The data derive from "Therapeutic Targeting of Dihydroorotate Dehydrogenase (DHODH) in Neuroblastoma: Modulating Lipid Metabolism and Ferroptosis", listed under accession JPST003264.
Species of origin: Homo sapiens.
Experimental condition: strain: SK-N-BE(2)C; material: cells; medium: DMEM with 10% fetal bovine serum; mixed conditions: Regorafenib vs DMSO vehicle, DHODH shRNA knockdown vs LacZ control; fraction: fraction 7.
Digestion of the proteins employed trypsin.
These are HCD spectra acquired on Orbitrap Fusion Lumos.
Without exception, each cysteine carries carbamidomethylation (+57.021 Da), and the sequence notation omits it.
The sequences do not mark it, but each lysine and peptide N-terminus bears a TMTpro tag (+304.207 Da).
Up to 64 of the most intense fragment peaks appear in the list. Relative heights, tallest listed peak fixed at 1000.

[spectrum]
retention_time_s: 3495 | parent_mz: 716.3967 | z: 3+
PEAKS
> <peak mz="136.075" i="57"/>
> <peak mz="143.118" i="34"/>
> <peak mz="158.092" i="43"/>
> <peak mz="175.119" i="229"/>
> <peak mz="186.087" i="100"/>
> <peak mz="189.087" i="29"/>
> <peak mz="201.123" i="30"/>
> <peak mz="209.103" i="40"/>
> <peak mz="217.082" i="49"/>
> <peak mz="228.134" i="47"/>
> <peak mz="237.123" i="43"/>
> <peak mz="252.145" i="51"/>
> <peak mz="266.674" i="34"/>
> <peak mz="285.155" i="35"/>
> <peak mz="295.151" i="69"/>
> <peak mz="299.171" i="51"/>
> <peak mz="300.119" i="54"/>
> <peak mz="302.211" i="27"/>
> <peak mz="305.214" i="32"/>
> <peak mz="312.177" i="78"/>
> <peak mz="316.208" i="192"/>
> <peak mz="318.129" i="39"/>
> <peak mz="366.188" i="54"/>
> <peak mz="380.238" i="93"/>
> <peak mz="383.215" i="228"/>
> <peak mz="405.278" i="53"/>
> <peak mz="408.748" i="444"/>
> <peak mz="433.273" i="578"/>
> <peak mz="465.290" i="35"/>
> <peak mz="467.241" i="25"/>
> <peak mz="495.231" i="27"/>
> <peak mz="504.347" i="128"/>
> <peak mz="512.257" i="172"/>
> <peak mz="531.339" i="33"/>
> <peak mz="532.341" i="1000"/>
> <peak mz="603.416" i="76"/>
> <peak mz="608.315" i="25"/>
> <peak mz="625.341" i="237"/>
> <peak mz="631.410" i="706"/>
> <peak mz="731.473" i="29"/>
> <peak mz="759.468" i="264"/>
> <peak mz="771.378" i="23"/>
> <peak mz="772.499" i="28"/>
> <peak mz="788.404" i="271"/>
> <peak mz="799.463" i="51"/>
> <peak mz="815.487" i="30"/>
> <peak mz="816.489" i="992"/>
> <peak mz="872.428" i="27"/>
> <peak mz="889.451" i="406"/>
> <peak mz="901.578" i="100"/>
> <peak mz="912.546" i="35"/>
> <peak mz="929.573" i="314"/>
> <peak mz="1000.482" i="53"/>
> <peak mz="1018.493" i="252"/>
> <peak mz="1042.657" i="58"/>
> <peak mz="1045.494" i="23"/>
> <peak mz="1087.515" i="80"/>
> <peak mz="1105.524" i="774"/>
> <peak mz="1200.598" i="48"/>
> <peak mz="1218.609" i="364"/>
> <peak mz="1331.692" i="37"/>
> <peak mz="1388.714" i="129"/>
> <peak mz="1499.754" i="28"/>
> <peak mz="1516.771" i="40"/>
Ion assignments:
175.119,y1
312.177,y2
383.215,y3
512.257,y4
625.341,y5
788.404,y6
889.451,y7
1018.493,y8
1105.524,y9
1218.609,y10
1331.692,y11
1388.714,y12
1516.771,y13
433.273,b1
532.341,b2
631.410,b3
759.468,b4
816.489,b5
929.573,b6
1042.657,b7
158.092,y1-NH3
295.151,y2-NH3
366.188,y3-NH3
495.231,y4-NH3
608.315,y5-NH3
771.378,y6-NH3
872.428,y7-NH3
1000.482,y8-H2O
1087.515,y9-H2O
1200.598,y10-H2O
1499.754,y13-NH3
799.463,b5-NH3
912.546,b6-NH3
405.278,a1
504.347,a2
603.416,a3
731.473,a4
901.578,a6
186.087,int. QG
189.087,int. SE-CO
201.123,int. LS
209.103,int. AH
217.082,int. SE
228.134,int. VQ
285.155,int. VQG
299.171,int. QGL
300.119,int. SET-H2O
318.129,int. SET
136.075,immonium Y
305.214,whole tag
Peptide matches:
  QVVQGLLSETYLEAHR | 99%
Calculated monoisotopic mass: 2146.1707 Da; Error: -1.1 ppm; Cleavages seen: 15 of 15; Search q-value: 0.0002; Protein: DNA replication licensing factor MCM7 (MCM7, P33993); Residues: 287-302; Neutral mass: 2146.168 Da